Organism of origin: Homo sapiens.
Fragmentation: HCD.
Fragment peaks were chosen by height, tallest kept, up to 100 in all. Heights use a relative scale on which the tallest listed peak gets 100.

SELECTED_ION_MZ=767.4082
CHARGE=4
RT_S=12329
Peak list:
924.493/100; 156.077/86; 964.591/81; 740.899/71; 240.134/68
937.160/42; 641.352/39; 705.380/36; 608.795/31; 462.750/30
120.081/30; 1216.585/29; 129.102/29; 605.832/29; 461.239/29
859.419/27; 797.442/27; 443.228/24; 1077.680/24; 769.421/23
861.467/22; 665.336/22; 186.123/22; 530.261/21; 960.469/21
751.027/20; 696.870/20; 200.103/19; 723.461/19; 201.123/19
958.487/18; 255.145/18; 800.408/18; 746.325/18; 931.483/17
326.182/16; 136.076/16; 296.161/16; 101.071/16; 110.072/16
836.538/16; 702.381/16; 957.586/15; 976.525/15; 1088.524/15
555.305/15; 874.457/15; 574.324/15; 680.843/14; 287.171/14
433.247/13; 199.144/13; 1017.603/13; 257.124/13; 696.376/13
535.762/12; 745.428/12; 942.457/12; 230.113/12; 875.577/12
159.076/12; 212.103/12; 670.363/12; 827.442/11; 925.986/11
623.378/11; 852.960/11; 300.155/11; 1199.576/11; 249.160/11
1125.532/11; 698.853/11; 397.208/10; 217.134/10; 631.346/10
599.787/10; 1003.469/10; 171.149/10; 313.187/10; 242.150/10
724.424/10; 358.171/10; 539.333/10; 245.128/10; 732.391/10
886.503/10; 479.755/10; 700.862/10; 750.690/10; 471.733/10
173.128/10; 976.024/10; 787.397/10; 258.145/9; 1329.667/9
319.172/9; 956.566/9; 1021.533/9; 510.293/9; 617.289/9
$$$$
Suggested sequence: ASVPDGFLSELTQQLAQATGKPPQYIAVH
Est. probability: 0.99
Modified residues: none
Molecular formula: C138H216N36O43
Monoisotopic mass: 3065.5822 Da
Precursor error: +7.0 ppm
Bond coverage: 17 of 28
Species: Homo sapiens
Precursor neutral mass: 3065.604 Da
Order not shown by the fragments: A1-S2, P4-L8, S9-E10, T12-Q13, G20-K21, P23-I26
Marked peaks: [(924.493, "y8"), (156.077, "y1"), (740.899, "y14^2"), (240.134, "b3-18"), (937.160, "y26^3"), (641.352, "y12^2"), (705.380, "y13^2"), (462.750, "y8^2"), (120.081, "imm(F)"), (605.832, "y11^2"), (797.442, "y15^2"), (861.467, "y16^2"), (186.123, "internal GK"), (530.261, "internal PDGFL"), (696.870, "y13-17^2"), (200.103, "internal AQ"), (201.123, "internal LS"), (255.145, "y2"), (326.182, "y3"), (136.076, "imm(Y)"), (101.071, "imm(Q)"), (110.072, "imm(H)"), (976.525, "y18^2 iso1"), (555.305, "y10^2"), (287.171, "internal TGK"), (257.124, "internal QQ"), (696.376, "y13-18^2"), (230.113, "internal TQ"), (159.076, "b2"), (212.103, "internal TQ-18"), (827.442, "y7"), (852.960, "y16-17^2"), (1003.469, "b10"), (313.187, "internal QLA"), (242.150, "internal QL"), (358.171, "internal TQQ"), (732.391, "y14-17^2"), (173.128, "internal LS-28"), (976.024, "y18^2"), (787.397, "b8"), (258.145, "b3"), (617.289, "internal PDGFLS")]